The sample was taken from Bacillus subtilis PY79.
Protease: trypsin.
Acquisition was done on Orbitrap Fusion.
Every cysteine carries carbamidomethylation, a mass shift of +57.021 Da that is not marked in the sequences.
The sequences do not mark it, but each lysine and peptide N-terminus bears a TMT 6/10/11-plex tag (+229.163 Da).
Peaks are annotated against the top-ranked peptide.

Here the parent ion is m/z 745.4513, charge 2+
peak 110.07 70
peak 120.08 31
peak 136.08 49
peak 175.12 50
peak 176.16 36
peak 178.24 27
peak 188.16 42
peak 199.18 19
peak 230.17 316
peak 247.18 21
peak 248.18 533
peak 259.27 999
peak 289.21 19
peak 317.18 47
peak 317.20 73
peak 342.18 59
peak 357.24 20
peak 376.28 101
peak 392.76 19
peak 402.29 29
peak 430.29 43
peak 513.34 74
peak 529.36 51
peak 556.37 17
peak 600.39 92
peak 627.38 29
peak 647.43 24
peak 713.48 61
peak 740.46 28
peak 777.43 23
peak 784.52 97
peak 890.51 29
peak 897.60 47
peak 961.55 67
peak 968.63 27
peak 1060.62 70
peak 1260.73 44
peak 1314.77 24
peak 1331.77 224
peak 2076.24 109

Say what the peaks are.
136.08 [immonium Y], 175.12 [y1], 230.17 [whole tag], 289.21 [a1], 317.20 [b1], 342.18 [y3-NH3], 402.29 [a2], 430.29 [b2], 529.36 [b3], 600.39 [b4], 713.48 [b5], 777.43 [y7], 784.52 [b6], 890.51 [y8], 897.60 [b7], 961.55 [y9], 968.63 [b8], 1060.62 [y10]

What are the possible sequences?
1. SIVAIALAYPSR (confidence 0.99)